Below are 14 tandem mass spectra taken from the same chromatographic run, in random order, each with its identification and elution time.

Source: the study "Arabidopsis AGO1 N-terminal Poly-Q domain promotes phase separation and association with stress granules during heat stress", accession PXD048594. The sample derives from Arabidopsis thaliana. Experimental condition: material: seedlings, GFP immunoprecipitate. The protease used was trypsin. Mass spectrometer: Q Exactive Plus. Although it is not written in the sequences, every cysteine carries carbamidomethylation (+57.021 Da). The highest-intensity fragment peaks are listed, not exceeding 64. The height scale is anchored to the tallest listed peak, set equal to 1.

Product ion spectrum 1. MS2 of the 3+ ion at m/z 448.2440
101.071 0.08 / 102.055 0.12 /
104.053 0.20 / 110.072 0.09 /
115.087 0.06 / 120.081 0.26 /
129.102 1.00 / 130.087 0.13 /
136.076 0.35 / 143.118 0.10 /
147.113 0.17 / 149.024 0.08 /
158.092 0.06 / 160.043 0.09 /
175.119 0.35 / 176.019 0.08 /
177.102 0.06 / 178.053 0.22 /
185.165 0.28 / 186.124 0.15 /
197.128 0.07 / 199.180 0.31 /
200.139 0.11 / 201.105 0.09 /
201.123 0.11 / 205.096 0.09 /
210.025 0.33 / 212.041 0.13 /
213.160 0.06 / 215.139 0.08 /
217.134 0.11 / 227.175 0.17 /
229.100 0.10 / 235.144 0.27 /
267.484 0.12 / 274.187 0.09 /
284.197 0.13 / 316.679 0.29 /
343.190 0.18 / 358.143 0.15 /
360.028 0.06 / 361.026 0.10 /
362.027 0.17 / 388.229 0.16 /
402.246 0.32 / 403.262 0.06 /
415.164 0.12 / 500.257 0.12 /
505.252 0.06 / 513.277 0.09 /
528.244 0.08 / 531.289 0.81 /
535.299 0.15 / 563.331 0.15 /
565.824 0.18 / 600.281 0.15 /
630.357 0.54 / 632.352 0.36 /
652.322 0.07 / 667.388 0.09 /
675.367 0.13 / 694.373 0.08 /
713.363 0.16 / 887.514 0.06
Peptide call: GKPMEGIVEQVR - 99%
Peak assignments:
imm Q: 101.071
imm E: 102.055
imm M: 104.053
y1-NH3: 158.092
y1: 175.119
b2: 186.124
y2: 274.187
internal PME: 358.143
y3: 402.246
internal PMEG: 415.164
y4-H2O: 513.277
y4: 531.289
b6: 600.281
y5: 630.357
b7: 713.363
tR = 81.5 min

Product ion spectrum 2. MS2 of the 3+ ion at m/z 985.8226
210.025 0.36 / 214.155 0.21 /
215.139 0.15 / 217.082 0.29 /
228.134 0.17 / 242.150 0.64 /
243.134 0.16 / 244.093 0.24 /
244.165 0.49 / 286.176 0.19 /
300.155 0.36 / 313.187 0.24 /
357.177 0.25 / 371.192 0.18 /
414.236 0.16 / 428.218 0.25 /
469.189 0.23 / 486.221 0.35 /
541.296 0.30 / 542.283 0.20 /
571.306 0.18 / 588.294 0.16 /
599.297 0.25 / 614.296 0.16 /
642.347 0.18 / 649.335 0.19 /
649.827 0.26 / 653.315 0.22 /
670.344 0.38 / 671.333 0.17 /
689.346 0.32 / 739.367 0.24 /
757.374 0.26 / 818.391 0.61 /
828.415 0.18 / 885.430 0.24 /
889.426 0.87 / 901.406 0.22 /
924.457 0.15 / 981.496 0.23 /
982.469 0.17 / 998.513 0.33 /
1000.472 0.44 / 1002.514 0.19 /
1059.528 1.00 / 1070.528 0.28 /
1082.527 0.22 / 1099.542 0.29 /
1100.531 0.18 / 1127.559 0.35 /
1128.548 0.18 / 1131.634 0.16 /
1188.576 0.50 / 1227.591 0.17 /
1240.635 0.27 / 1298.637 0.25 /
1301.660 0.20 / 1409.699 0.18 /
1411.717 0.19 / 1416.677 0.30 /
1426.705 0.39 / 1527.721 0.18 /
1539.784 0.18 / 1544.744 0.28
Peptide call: SEIGGSGNQAVVQAIQDLEGIAETTNEPK - 99%
Peak assignments:
internal EI-CO: 215.139
b2: 217.082
internal VQ: 228.134
internal EI: 243.134
internal QD: 244.093
y2: 244.165
internal EIG: 300.155
internal QAI: 313.187
internal IQD: 357.177
y5: 588.294
y6-H2O: 671.333
y6: 689.346
y7: 818.391
y8: 889.426
b10: 901.406
b11-H2O: 982.469
b11: 1000.472
y9: 1002.514
y10: 1059.528
b12-NH3: 1082.527
b12: 1099.542
y11: 1188.576
b13: 1227.591
b14: 1298.637
y12: 1301.660
b15: 1411.717
y13: 1416.677
y14-NH3: 1527.721
b16: 1539.784
y14: 1544.744
Likely interfering peptide: QLEDIASQLELGEIQLAT/2 at m/z 986.02, with b2 242.150, b3 371.192, b4 486.221, b6 670.344, b7 757.374, b8 885.430, b9 998.513, b10 1127.559, b11 1240.635, b13 1426.705
tR = 139.9 min

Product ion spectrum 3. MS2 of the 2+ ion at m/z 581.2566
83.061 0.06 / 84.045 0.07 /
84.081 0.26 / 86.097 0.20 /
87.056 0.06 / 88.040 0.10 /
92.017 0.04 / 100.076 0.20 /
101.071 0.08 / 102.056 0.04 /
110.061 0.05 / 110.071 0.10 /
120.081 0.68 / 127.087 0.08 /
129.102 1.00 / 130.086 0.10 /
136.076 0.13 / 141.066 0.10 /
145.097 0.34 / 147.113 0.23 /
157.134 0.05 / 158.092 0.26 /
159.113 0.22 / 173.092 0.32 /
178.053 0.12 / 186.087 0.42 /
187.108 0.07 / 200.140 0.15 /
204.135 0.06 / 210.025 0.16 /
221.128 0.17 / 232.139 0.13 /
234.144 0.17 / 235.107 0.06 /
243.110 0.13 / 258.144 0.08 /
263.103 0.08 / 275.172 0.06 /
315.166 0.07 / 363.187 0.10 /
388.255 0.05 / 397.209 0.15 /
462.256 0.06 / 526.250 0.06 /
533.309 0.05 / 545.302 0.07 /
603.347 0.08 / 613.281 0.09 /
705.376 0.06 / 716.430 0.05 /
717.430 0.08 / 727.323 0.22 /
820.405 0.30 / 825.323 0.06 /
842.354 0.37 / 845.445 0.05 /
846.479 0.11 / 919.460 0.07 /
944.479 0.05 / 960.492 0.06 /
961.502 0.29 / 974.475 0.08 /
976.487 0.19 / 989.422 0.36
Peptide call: ATFDNSEYSK - 99%
Peak assignments:
imm E-H2O: 84.045
imm K-NH3: 84.081
imm N: 87.056
imm D: 88.040
imm E: 102.056
imm F: 120.081
y1-H2O: 129.102
y1-NH3: 130.086
imm Y: 136.076
a2: 145.097
y1: 147.113
b2: 173.092
y2: 234.144
y3: 397.209
y4: 526.250
y5: 613.281
y6: 727.323
y7-NH3: 825.323
y7: 842.354
y8: 989.422
Likely interfering peptide: AKDELAGSIQK/2 at m/z 580.32, with b2 200.140, y2 275.172, b3 315.166, y3 388.255, y6 603.347, y7 716.430
tR = 48.0 min

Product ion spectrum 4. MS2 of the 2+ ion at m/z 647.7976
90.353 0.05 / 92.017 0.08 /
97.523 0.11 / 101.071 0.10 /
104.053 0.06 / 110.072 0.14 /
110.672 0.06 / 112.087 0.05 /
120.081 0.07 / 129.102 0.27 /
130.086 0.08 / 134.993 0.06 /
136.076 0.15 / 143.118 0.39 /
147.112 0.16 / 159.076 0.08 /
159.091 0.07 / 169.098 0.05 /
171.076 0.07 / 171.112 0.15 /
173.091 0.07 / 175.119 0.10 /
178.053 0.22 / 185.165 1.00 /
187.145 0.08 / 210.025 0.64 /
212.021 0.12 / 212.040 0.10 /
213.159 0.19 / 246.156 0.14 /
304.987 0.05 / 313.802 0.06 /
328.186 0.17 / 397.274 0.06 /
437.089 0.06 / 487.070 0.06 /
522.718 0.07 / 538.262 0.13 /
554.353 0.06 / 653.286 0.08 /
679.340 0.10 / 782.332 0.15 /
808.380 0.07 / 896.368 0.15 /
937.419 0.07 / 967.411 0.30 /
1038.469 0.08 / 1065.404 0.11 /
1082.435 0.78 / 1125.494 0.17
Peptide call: LVDANEDYEAR - 99%
Peak assignments:
imm R-NH3: 112.087
imm Y: 136.076
y1: 175.119
a2: 185.165
b2: 213.159
y2: 246.156
b3: 328.186
y4: 538.262
y5: 653.286
y6: 782.332
y7: 896.368
y8: 967.411
y9-NH3: 1065.404
y9: 1082.435
tR = 56.1 min

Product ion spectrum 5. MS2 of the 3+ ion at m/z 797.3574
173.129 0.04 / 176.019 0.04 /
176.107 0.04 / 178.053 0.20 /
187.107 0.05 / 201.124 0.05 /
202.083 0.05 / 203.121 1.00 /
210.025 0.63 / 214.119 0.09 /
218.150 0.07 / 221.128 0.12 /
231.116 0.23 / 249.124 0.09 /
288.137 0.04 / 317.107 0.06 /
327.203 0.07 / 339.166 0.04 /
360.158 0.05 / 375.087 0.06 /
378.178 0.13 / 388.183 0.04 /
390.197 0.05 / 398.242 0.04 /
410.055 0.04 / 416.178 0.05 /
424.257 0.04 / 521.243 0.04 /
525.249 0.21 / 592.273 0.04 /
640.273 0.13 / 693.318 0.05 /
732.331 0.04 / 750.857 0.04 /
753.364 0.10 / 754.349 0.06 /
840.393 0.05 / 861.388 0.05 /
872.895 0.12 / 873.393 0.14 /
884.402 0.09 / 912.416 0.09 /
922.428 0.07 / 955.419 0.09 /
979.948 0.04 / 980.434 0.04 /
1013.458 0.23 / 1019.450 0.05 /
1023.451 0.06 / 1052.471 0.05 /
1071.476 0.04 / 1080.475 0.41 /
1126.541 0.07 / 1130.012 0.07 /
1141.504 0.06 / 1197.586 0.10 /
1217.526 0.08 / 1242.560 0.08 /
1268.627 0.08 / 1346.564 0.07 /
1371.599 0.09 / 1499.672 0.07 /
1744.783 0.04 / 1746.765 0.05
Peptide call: MVGGSDVGGMKETQEMLDFCAK - 99%
Peak assignments:
y2-NH3: 201.124
internal GGS: 202.083
a2: 203.121
internal VGG: 214.119
y2: 218.150
b2: 231.116
b3: 288.137
internal GGSD: 317.107
internal MLD: 360.158
y3: 378.178
y4: 525.249
y5: 640.273
y6: 753.364
y15++: 872.895
y15++ M+1: 873.393
y7: 884.402
y16++: 922.428
y17++: 979.948
y8: 1013.458
b11: 1019.450
y18++: 1023.451
y20-H2O++: 1071.476
y20++: 1080.475
y21++: 1130.012
y9: 1141.504
y10: 1242.560
y11: 1371.599
y12: 1499.672
y15: 1744.783
tR = 120.5 min

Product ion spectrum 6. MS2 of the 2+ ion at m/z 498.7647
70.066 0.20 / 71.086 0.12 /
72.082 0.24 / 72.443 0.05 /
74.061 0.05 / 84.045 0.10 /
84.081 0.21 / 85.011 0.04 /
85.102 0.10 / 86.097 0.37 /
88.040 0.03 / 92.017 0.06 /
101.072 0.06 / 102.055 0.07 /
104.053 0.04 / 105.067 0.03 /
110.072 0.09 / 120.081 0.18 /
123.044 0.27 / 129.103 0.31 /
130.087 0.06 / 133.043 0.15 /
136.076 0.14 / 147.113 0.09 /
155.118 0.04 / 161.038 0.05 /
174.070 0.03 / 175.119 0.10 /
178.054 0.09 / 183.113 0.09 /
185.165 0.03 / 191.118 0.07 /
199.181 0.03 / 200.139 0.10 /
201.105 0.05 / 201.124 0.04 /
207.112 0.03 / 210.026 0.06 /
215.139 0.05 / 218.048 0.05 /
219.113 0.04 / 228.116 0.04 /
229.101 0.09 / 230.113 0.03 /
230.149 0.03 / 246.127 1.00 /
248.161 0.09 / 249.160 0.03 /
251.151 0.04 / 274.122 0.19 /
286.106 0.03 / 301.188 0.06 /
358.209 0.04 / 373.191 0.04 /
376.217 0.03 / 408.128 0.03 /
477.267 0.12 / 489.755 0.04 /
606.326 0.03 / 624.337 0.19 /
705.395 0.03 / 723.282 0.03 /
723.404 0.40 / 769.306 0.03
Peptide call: CIVFTQTK - 99%
Peak assignments:
imm V: 72.082
imm T: 74.061
imm Q-NH3: 84.045
imm K-NH3: 84.081
imm L/I: 86.097
imm Q: 101.072
imm F: 120.081
y1-H2O: 129.103
y1-NH3: 130.087
a1: 133.043
y1: 147.113
internal TQ: 230.113
y2-H2O: 230.149
a2: 246.127
y2: 248.161
b2: 274.122
y3-H2O: 358.209
b3: 373.191
y3: 376.217
y4: 477.267
p-H2O++: 489.755
y5-H2O: 606.326
y5: 624.337
y6-H2O: 705.395
y6: 723.404
tR = 61.1 min

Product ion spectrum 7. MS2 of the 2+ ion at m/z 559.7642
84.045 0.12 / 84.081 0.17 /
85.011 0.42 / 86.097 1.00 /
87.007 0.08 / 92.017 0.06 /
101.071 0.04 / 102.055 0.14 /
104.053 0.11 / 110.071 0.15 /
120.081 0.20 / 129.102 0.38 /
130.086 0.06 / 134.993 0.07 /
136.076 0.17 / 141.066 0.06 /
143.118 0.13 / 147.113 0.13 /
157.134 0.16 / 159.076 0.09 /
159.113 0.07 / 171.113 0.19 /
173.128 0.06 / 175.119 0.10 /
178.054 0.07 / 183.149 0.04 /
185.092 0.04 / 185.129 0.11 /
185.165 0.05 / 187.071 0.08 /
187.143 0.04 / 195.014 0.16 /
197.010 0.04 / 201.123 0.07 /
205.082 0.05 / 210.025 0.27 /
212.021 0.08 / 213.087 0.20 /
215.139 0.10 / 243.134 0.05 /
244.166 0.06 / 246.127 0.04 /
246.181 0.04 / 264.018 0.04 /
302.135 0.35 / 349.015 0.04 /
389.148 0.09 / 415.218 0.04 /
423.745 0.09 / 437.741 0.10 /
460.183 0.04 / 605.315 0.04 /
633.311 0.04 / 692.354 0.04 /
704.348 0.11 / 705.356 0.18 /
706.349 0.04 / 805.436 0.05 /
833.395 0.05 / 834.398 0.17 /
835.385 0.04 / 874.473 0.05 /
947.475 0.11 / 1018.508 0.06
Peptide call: AIDCIMLPDA - 99%
Peak assignments:
imm L/I: 86.097
imm M: 104.053
a2: 157.134
b2: 185.129
y2-H2O: 187.071
y2: 205.082
y3: 302.135
internal IDC: 389.148
y4: 415.218
b4: 460.183
tR = 125.0 min

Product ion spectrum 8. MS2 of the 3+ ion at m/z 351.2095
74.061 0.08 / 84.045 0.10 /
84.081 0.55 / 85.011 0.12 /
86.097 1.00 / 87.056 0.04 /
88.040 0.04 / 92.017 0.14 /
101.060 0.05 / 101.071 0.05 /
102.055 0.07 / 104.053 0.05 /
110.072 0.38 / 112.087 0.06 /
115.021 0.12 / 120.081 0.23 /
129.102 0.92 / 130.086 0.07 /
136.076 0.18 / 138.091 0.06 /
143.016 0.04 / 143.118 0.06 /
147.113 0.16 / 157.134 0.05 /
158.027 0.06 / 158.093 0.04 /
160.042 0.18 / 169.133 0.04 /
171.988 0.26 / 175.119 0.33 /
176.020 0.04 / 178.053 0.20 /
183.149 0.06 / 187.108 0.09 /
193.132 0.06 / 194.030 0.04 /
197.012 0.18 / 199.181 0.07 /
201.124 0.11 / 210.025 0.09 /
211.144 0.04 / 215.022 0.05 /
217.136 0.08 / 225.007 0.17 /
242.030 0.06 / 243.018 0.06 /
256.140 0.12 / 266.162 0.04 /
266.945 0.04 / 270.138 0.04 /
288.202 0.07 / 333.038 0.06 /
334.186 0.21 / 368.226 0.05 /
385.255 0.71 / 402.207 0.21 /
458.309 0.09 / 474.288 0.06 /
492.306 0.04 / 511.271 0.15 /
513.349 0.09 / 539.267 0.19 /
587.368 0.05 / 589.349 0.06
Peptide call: RSTGHKPLR - 99%
Peak assignments:
imm T: 74.061
imm K-NH3: 84.081
imm L/I: 86.097
imm H: 110.072
imm R-NH3: 112.087
y1-NH3: 158.093
y1: 175.119
y3++: 193.132
b5++: 270.138
y2: 288.202
b6++: 334.186
y3-NH3: 368.226
y3: 385.255
b4: 402.207
a5: 511.271
y4: 513.349
b5: 539.267
tR = 74.1 min

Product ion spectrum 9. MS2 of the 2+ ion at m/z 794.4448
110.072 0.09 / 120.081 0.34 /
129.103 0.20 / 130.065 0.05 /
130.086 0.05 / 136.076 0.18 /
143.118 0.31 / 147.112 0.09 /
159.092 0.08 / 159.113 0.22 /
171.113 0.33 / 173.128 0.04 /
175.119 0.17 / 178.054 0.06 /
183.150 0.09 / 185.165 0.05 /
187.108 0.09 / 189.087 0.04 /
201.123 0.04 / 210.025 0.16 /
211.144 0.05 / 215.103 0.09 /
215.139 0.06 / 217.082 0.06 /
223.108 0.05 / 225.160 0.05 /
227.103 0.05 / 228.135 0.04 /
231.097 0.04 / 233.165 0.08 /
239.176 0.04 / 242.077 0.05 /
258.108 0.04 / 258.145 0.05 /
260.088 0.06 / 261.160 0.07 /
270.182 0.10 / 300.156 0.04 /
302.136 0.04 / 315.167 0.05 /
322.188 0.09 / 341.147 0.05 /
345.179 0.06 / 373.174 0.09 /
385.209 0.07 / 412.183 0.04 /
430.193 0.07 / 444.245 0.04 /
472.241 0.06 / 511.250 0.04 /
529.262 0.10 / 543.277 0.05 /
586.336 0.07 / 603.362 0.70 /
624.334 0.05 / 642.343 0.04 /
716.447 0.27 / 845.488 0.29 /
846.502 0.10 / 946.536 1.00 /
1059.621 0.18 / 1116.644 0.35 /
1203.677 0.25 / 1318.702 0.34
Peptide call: GLVDSGITEIPALFR - 99%
Peak assignments:
imm F: 120.081
a2: 143.118
b2: 171.113
y1: 175.119
internal IP-CO: 183.150
internal VD-CO: 187.108
internal IP: 211.144
internal VD: 215.103
internal IT: 215.139
internal TE: 231.097
internal LF-CO: 233.165
internal DSG-H2O: 242.077
internal SGI: 258.145
internal DSG: 260.088
internal LF: 261.160
b3: 270.182
internal VDS: 302.136
y2: 322.188
internal DSGI: 373.174
b4: 385.209
a5: 444.245
b5: 472.241
b6-H2O: 511.250
b6: 529.262
y5-NH3: 586.336
y5: 603.362
b7-H2O: 624.334
b7: 642.343
y6: 716.447
y7: 845.488
y8: 946.536
y9: 1059.621
y10: 1116.644
y11: 1203.677
y12: 1318.702
tR = 136.2 min

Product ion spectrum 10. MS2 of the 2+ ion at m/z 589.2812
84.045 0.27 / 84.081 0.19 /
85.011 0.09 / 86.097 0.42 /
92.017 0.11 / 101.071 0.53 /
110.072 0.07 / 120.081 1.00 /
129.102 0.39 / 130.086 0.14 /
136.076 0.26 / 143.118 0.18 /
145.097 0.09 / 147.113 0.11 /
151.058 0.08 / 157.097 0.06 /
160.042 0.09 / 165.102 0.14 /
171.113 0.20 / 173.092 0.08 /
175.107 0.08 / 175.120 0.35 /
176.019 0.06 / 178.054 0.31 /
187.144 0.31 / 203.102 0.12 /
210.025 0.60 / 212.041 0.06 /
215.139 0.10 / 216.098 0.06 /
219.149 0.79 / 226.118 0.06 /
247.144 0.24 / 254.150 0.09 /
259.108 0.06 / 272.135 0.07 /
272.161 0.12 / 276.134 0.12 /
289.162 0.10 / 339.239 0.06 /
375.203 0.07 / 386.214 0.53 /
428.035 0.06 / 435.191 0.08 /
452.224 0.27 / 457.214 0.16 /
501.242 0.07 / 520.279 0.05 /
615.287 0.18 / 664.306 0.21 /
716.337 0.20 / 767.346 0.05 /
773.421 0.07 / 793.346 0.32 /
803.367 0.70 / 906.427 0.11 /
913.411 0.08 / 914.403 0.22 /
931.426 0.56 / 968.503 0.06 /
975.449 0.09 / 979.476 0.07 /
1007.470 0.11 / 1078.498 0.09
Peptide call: VFQSTYYNR - 90%
Peak assignments:
imm Q-NH3: 84.045
imm Q: 101.071
imm F: 120.081
imm Y: 136.076
y1: 175.120
internal QS: 216.098
a2: 219.149
b2: 247.144
y2-NH3: 272.135
internal FQ: 276.134
y2: 289.162
b3: 375.203
y3: 452.224
y7-H2O++: 457.214
y4: 615.287
y5: 716.337
y6: 803.367
y7-H2O: 913.411
y7-NH3: 914.403
y7: 931.426
y8: 1078.498
tR = 64.5 min

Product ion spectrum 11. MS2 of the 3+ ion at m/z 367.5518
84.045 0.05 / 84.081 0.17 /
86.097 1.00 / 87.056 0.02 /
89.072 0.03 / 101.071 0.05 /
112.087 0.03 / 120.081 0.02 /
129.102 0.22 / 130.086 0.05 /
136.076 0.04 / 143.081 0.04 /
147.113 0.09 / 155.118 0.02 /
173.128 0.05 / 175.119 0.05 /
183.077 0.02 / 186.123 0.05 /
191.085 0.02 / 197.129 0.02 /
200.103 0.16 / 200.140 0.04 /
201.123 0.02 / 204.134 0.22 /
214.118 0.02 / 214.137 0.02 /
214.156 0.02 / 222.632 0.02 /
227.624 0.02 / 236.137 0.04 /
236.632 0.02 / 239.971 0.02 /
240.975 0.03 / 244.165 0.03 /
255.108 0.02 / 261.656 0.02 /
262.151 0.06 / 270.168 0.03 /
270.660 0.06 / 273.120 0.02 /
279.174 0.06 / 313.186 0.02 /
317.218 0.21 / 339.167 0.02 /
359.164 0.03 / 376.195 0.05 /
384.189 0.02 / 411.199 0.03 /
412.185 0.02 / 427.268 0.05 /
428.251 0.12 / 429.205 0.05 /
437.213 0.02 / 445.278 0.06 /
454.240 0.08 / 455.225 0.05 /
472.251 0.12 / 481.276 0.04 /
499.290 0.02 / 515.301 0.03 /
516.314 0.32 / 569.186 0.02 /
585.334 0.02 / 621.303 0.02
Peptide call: AKANSLAQLGK - 99%
Peak assignments:
imm Q-NH3: 84.045
imm K-NH3: 84.081
imm L/I: 86.097
imm N: 87.056
imm Q: 101.071
y1-H2O: 129.102
y1-NH3: 130.086
y1: 147.113
internal SL-CO: 173.128
y2-H2O: 186.123
internal AQ: 200.103
b2: 200.140
internal SL: 201.123
y2: 204.134
b5-H2O++: 227.624
b5++: 236.632
internal ANS-H2O: 255.108
internal ANS: 273.120
internal LAQ: 313.186
y3: 317.218
y4-H2O: 427.268
y4-NH3: 428.251
y4: 445.278
b5-H2O: 454.240
b5-NH3: 455.225
b5: 472.251
y5-NH3: 499.290
y10++: 515.301
y5: 516.314
b6: 585.334
tR = 51.5 min

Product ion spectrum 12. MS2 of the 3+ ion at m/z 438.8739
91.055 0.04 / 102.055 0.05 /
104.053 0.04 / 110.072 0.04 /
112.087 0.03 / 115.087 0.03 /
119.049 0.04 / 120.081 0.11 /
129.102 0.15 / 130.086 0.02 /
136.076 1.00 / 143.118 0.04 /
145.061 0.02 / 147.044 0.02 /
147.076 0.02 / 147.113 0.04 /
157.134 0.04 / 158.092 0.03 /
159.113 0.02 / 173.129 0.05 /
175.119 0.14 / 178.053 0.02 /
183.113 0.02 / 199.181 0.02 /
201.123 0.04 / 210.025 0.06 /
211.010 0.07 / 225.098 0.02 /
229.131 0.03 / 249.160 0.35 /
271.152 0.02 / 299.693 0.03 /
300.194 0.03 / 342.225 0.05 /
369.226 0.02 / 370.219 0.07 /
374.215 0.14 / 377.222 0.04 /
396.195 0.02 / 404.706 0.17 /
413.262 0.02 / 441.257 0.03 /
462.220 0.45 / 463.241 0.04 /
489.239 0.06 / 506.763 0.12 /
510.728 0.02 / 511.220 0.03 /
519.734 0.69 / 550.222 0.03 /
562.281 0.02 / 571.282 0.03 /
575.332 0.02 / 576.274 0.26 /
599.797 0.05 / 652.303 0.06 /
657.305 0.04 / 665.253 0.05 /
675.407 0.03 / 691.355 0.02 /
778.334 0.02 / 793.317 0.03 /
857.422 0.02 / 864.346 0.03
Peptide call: YIDDRYDGAAR - 99%
Peak assignments:
imm R-NH3: 112.087
imm Y: 136.076
y1-NH3: 158.092
y1: 175.119
y2-NH3: 229.131
a2: 249.160
y4: 374.215
y7-NH3++: 396.195
y7++: 404.706
y8++: 462.220
y5: 489.239
y9-H2O++: 510.728
y9-NH3++: 511.220
y9++: 519.734
internal DDRY: 550.222
y10++: 576.274
y6: 652.303
tR = 58.1 min

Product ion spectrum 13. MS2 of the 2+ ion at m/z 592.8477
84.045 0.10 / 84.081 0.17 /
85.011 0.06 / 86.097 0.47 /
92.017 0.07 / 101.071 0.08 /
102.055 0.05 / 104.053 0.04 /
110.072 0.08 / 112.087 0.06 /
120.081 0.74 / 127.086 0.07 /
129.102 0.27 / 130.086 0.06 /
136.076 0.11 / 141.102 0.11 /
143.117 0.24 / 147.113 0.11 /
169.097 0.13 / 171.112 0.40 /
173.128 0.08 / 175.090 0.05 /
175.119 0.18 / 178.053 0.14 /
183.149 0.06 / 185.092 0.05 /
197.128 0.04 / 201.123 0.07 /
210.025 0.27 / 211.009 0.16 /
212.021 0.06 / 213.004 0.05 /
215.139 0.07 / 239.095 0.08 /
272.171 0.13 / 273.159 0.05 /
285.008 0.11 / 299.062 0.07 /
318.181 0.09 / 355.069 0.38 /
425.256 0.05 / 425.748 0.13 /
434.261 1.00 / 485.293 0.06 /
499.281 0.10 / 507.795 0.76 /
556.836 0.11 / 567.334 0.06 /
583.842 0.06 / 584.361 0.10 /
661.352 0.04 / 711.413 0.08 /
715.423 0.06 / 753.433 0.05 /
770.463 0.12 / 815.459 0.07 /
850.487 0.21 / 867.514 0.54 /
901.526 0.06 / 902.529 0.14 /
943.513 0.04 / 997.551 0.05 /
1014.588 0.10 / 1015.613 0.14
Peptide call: AVFPSVVGRPR - 99%
Peak assignments:
imm R-NH3: 112.087
imm F: 120.081
a2: 143.117
b2: 171.112
y1: 175.119
internal PS: 185.092
y2: 272.171
b3: 318.181
y8-H2O++: 425.256
y8-NH3++: 425.748
y8++: 434.261
y4: 485.293
y9-NH3++: 499.281
y9++: 507.795
y5-NH3: 567.334
p-H2O++: 583.842
y5: 584.361
y7-NH3: 753.433
y7: 770.463
y8-NH3: 850.487
y8: 867.514
y9-NH3: 997.551
y9: 1014.588
tR = 83.6 min

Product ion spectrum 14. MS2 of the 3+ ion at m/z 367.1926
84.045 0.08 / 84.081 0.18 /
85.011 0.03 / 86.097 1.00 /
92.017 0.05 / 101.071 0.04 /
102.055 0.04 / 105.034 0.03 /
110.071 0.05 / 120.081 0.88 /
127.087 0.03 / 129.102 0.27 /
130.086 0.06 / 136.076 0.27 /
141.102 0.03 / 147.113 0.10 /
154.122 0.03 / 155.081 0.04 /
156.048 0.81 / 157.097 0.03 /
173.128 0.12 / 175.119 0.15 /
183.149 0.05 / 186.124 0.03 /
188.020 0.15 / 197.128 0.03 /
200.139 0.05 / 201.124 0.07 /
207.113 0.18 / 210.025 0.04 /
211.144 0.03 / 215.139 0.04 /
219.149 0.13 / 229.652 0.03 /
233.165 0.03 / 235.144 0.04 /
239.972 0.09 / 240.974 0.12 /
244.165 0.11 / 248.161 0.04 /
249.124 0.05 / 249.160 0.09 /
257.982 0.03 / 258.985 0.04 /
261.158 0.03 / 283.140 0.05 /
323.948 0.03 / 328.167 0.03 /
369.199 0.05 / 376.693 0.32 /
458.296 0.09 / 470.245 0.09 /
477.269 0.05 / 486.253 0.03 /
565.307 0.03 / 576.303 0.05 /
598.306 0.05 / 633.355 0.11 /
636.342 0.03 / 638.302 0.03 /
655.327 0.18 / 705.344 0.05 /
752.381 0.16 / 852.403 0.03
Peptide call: LSFPGQTGHR - 99%
Peak assignments:
imm Q-NH3: 84.045
imm L/I: 86.097
imm Q: 101.071
imm H: 110.071
imm F: 120.081
internal PG-CO: 127.087
internal PG: 155.081
a2: 173.128
y1: 175.119
b2: 201.124
internal PGQ: 283.140
y6++: 328.167
y3: 369.199
y7++: 376.693
y4: 470.245
y5: 598.306
y6-NH3: 638.302
y6: 655.327
y7: 752.381
tR = 64.1 min